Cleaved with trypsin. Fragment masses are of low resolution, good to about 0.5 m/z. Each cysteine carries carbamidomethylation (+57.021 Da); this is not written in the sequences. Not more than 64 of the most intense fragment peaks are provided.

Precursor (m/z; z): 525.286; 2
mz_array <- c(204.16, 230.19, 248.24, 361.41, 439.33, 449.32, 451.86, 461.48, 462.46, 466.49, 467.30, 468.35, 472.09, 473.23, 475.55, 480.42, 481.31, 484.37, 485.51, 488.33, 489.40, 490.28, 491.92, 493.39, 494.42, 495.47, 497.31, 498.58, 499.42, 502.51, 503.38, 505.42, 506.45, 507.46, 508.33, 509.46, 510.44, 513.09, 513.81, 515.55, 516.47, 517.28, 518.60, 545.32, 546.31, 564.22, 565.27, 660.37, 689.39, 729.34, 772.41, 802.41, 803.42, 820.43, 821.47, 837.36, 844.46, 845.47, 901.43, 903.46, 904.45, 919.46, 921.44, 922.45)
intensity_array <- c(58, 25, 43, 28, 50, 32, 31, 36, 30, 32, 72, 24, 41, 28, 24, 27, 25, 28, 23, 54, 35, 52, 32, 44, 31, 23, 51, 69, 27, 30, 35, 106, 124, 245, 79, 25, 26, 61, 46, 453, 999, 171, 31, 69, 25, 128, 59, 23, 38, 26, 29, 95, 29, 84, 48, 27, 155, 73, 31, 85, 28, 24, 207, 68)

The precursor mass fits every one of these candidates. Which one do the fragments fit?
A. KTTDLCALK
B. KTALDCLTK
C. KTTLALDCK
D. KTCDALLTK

It's D: KTCDALLTK. For the b and y ions, the match counts are 6 for A, 10 for B, 7 for C and 13 for D.

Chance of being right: 99%
Explained peaks: y2 248.24 | precursor-H2O++ 516.47 | y5 545.32 | y5 13C 546.31 | y6 660.37 | b6 689.39 | b7 802.41 | y7 820.43 | y7 13C 821.47 | b8 903.46 | y8 921.44 | y8 13C 922.45